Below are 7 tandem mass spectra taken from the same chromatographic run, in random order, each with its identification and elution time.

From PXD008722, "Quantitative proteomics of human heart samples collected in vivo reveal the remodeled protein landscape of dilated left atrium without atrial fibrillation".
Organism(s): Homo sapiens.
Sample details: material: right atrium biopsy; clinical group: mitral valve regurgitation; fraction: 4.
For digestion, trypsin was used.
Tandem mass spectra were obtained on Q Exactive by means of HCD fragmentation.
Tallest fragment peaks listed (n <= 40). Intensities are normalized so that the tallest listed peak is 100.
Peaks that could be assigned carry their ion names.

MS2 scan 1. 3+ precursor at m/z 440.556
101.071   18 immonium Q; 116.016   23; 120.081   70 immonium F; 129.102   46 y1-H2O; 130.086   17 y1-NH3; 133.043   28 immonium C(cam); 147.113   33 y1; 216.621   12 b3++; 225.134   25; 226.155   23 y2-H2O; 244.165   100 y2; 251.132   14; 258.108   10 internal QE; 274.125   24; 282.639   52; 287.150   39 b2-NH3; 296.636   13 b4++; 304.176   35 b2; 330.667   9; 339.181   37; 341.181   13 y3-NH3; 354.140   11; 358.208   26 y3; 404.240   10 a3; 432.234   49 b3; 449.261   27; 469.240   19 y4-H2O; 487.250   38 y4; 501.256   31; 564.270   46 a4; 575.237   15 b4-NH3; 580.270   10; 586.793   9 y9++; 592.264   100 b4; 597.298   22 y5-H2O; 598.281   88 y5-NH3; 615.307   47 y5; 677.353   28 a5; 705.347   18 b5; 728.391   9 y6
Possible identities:
* FRQC[Carbamidomethyl]LQENPK [0.99]
tR = 12.2 min

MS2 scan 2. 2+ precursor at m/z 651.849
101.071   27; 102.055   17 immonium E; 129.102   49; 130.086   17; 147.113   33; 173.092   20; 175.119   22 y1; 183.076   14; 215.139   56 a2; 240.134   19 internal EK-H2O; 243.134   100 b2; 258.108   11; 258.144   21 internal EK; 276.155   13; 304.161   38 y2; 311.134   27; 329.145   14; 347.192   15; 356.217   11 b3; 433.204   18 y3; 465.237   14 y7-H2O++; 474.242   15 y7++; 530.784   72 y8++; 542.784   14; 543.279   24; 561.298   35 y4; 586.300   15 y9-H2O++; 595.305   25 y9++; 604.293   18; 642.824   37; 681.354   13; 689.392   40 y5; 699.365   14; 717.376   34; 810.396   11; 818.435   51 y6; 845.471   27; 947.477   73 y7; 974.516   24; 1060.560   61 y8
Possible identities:
* LEIEEKKEER [0.99]
Probably mixed in: EAQEKLEQAEK/2 at m/z 651.83, with y1 (147.113); y2 (276.155); b3 (329.145); y3 (347.192); y5 (604.293); b6 (699.365); y6 (717.376); y7 (845.471); y8 (974.516)
tR = 9.6 min

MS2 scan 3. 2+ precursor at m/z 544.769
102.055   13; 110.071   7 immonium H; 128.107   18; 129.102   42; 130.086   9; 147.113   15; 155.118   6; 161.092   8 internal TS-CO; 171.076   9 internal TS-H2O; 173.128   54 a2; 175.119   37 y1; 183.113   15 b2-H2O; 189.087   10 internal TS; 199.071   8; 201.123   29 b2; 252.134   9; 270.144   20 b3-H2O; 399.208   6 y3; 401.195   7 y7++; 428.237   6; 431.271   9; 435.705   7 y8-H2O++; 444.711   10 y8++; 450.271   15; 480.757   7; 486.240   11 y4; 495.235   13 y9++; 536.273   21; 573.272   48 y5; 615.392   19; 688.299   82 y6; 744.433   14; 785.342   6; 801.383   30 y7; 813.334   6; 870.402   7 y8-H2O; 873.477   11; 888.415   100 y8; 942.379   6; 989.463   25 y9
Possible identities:
* VTSLDSSSHR [0.99]
tR = 7.3 min

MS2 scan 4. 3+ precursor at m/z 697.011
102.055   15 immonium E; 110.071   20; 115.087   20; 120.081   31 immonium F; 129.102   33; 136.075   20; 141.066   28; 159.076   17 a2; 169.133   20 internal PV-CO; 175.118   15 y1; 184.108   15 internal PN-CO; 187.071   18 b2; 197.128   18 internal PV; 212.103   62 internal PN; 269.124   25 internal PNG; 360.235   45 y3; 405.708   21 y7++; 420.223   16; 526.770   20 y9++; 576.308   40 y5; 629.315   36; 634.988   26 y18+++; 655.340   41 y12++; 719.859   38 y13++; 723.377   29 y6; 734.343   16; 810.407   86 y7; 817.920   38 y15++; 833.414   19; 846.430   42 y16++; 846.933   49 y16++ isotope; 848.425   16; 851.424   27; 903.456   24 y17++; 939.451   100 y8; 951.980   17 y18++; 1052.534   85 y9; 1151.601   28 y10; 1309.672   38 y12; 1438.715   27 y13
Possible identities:
* ADPNGPVEGTVIESFTDKGR [0.99]
tR = 45.5 min

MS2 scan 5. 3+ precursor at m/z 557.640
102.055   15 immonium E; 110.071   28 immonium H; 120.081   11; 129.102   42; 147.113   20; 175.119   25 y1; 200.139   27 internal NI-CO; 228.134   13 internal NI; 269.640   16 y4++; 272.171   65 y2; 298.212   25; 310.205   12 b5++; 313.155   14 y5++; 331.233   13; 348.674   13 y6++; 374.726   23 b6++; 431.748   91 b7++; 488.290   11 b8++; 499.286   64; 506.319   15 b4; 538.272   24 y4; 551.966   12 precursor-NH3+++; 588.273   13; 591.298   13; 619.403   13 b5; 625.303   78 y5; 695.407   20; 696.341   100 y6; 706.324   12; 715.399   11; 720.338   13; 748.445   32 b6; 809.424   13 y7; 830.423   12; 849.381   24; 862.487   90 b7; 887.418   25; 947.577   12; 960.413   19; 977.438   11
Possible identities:
* HRVILENIASHEPR [0.99]
Probably mixed in: KEAVAPVQEESDLEK/3 at m/z 557.95, with y1 (147.113); b5 (499.286); y5 (591.298); b7 (695.407); y6 (720.338); y7 (849.381); y8 (977.438)
tR = 21.9 min

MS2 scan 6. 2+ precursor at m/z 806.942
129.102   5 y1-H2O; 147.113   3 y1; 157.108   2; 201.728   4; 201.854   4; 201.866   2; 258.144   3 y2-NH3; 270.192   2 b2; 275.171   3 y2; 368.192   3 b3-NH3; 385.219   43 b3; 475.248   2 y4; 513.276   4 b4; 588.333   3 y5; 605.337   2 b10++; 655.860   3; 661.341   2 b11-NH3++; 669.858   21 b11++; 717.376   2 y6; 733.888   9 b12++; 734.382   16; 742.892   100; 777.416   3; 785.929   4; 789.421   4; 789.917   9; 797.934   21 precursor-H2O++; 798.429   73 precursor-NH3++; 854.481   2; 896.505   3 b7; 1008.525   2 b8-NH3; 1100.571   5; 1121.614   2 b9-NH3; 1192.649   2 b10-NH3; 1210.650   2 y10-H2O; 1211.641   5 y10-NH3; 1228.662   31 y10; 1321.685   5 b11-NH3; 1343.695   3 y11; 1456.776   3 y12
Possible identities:
* RIDQLNRELAEQK [0.99]
tR = 21.1 min

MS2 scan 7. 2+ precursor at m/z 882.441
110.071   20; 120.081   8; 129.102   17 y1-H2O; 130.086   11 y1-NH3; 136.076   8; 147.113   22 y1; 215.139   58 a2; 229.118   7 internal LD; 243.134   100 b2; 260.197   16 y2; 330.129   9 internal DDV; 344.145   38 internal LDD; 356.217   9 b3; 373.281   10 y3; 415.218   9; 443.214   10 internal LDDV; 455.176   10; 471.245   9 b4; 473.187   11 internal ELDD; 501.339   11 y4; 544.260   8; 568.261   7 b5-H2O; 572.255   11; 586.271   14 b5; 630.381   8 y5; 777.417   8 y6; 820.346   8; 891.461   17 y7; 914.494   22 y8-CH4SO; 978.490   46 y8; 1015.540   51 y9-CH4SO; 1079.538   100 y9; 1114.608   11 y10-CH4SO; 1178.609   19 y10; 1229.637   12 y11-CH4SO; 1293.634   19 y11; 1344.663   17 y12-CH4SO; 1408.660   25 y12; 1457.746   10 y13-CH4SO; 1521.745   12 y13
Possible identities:
* LELDDVTSNM[Oxidation]EQIIK [0.99]
tR = 50.8 min